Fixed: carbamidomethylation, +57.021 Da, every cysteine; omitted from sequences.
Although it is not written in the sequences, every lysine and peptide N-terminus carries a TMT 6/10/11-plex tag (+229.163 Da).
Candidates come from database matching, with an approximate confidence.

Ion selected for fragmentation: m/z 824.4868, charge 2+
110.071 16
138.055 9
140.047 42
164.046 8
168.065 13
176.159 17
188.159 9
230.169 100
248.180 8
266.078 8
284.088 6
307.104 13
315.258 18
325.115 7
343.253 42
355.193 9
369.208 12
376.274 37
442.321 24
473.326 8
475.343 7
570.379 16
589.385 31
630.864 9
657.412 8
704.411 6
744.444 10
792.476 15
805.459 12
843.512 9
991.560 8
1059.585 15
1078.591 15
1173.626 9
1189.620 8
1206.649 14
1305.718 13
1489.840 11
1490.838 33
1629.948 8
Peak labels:
* 376.274 = y1 +K
* 475.343 = y2 +V
* 589.385 = y3 +N
* 704.411 = y4 +D
* 805.459 = y5 +T
* 991.560 = y7 +SV
* 1078.591 = y8 +S
* 1206.649 = y9 +Q
* 1305.718 = y10 +V
* 343.253 = b1 +L
* 442.321 = b2 +V
* 570.379 = b3 +Q
* 657.412 = b4 +S
* 744.444 = b5 +S
* 843.512 = b6 +V
* 1059.585 = b8 +TD
* 1173.626 = b9 +N
* 1189.620 = y9-NH3
* 315.258 = a1
* 230.169 = intact tag
Possible peptides:
1. LVQSSVTDNVK - 0.99
Modifications: only the fixed ones
Formula: C66[13C]8H128N16[15N]2O23
Theoretical neutral mass: 1646.9609 Da
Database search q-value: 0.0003
Source protein: Transmembrane protein 53 (NEMVEDRAFT_v1g118361, A7SHF2)
Observed mass: 1646.959 Da

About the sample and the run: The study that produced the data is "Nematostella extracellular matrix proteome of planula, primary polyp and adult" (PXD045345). The sample analysed here came from Nematostella vectensis. The digesting enzyme was trypsin. Instrument | Q Exactive.